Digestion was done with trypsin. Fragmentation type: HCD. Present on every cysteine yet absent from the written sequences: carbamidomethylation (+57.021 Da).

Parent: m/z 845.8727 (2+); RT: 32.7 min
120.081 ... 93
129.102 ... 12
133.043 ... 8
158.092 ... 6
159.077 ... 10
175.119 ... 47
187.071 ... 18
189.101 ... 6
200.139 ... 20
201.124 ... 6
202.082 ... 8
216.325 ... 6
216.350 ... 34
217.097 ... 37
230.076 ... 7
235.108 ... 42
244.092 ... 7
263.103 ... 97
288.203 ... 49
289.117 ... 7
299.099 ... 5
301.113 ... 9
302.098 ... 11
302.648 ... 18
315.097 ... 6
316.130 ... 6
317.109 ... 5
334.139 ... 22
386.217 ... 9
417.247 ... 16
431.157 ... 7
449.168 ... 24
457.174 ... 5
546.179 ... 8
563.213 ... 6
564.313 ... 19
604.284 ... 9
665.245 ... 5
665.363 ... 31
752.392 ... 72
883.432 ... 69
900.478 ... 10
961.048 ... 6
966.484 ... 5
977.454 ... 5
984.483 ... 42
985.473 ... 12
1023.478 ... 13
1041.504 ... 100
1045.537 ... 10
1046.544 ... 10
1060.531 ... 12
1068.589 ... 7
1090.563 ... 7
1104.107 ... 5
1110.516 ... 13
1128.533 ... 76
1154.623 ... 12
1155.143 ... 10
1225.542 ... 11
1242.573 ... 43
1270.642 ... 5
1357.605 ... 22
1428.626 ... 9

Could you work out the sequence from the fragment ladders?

Precursor at m/z 845.8727 and 2+, hence neutral mass 1689.731 Da.

Starting from water plus a proton (19.018), the y series reads from the C-terminus:
y1 175.119: +156.101 = R
y2 288.203: +113.084 = L/I
y3 417.247: +129.044 = E
y4 564.313: +147.066 = F
y5 665.363: +101.050 = T
y6 752.392: +87.029 = S
y7 883.432: +131.040 = M
y8 984.483: +101.051 = T
y9 1041.504: +57.021 = G
y10 1128.533: +87.029 = S
y11 1242.573: +114.040 = N
y12 1357.605: +115.032 = D
y13 1428.626: +71.021 = A
Step from the last y ion to MH+: 262.11 = maybe D + F, or V + Y; order not shown

Reading from the N-terminal end, the b series starts at a proton (1.007):
b2 263.103: +262.096 = maybe D + F, or M + M; order not shown
b3 334.139: +71.036 = A
b4 449.168: +115.029 = D
b5 563.213: +114.045 = N

The steps fix {262.096}ADNSGTMSTFELR, where a mass stands for residues that they leave open. Any L could be I.

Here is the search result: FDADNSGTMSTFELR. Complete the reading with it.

The gap of 262.096 is FD, calculated 262.095.
Its calculated mass is 1689.730 Da, and the precursor gives 1689.731.

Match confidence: confident, 99%
Ion assignments:
* 120.081 = imm. F
* 158.092 = y1-NH3
* 159.077 = GT internal
* 175.119 = y1
* 187.071 = DA internal
* 202.082 = NS internal
* 230.076 = DN internal
* 235.108 = a2
* 263.103 = b2
* 288.203 = y2
* 299.099 = DNS-H2O internal
* 301.113 = ADN internal
* 302.098 = DAD internal
* 316.130 = b3-H2O
* 317.109 = DNS internal
* 334.139 = b3
* 417.247 = y3
* 431.157 = b4-H2O
* 449.168 = b4
* 546.179 = b5-NH3
* 563.213 = b5
* 564.313 = y4
* 665.363 = y5
* 752.392 = y6
* 883.432 = y7
* 984.483 = y8
* 1041.504 = y9
* 1110.516 = y10-H2O
* 1128.533 = y10
* 1225.542 = y11-NH3
* 1242.573 = y11
* 1357.605 = y12
* 1428.626 = y13